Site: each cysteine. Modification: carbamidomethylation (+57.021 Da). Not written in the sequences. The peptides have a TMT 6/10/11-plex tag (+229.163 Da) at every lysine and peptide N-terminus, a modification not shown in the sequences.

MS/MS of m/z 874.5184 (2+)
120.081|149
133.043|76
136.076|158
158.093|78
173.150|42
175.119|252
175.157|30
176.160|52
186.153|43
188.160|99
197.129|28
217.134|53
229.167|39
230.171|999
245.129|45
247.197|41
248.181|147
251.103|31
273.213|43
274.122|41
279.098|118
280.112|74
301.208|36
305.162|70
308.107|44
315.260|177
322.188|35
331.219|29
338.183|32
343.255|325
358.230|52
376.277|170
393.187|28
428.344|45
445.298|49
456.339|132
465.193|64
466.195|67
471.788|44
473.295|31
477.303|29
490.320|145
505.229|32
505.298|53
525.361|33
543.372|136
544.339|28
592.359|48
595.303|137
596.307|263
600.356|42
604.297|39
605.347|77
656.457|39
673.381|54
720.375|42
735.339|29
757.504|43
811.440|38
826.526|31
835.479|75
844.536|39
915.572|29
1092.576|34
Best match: LISLTSALDDNK [99%]
PTMs: only the fixed ones
Monoisotopic mass: 1747.0133 Da
Precursor error: +5.1 ppm
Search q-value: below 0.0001
Species: Mus musculus
Precursor neutral mass: 1747.022 Da
Marked peaks: y1 = 376.277, y2 = 490.320, y3 = 605.347, y4 = 720.375, y8 = 1092.576, b1 = 343.255, b2 = 456.339, b3 = 543.372, b4 = 656.457, b5 = 757.504, b6 = 844.536, b7 = 915.572, y2-NH3 = 473.295, b3-H2O = 525.361, b6-H2O = 826.526, a1 = 315.260, a2 = 428.344, cleaved tag = 230.171

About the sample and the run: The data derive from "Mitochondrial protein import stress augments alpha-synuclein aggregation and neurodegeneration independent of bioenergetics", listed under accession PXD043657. organism=Mus musculus. Sample details: material: spinal cord, Triton X-100 insoluble fraction; extract: 0.5% Triton X-100 insoluble fraction. Digestion: trypsin. For these measurements the instrument was Orbitrap Fusion Lumos.